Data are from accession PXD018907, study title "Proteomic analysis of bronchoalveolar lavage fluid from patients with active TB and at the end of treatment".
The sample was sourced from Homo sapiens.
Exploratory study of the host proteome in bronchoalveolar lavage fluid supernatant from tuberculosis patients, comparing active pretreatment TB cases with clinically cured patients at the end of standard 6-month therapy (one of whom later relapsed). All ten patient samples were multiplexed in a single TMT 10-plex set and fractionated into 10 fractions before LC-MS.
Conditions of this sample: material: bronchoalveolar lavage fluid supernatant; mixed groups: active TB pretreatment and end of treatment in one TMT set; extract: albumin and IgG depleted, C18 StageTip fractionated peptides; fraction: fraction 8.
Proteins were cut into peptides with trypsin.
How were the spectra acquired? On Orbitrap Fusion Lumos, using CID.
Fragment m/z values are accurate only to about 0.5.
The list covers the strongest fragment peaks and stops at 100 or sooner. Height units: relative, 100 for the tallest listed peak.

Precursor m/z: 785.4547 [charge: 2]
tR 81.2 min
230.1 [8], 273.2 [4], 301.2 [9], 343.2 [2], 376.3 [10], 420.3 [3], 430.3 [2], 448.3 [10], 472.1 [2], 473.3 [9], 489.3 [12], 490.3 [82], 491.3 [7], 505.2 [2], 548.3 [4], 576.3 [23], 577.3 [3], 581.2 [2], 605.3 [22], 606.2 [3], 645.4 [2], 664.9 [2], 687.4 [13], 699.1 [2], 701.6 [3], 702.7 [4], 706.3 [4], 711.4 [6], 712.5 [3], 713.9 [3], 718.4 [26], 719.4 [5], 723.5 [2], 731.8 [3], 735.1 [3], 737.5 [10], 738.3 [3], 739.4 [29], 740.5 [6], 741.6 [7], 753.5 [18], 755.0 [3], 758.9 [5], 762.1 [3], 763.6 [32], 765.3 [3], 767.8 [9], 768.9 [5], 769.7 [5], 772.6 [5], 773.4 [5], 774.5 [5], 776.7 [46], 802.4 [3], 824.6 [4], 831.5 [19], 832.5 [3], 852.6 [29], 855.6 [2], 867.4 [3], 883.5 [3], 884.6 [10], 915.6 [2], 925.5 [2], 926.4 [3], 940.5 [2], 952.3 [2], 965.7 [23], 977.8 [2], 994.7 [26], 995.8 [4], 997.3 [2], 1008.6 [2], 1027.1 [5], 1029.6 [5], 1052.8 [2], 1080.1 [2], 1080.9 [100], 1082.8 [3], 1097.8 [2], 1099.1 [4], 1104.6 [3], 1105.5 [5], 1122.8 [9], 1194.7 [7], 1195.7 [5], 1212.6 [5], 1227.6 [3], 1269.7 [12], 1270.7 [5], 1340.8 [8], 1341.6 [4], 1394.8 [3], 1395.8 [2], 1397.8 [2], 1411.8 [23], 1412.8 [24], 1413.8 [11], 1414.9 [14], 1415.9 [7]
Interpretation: (tmt)-AFQYIIDNK(tmt)
Certainty: very strong
Formula: C68[13C]8H118N14[15N]2O19 | Intensity explained: 49% | Backbone bonds with an ion: 8 of 8 | Protein: Cathepsin S (CTSS, P25774) | Location: 188-196 | Neutral mass: 1568.895 Da | Peptide ends: one end was not made by the enzyme | Order not fixed by the main ion series: none
Identified fragments: y_1 376.3, y_2 490.3, y_3 605.3, y_4 718.4, y_5 831.5, y_6 994.7, y_7 1122.8, y_8 1269.7, b_1 301.2, b_2 448.3, b_3 576.3, b_4 739.4, b_5 852.6, b_6 965.7, b_8 1194.7, y_2-NH3 473.3, y_7-H2O 1104.6, b_2-H2O 430.3, a_1 273.2, a_2 420.3, a_3 548.3, a_4 711.4, p-H2O++ 776.7, y_2 isotope 491.3, b_3 isotope 577.3, y_3 isotope 606.2, y_4 isotope 719.4, b_4 isotope 740.5, y_5 isotope 832.5, y_6 isotope 995.8, b_8 isotope 1195.7, y_8 isotope 1270.7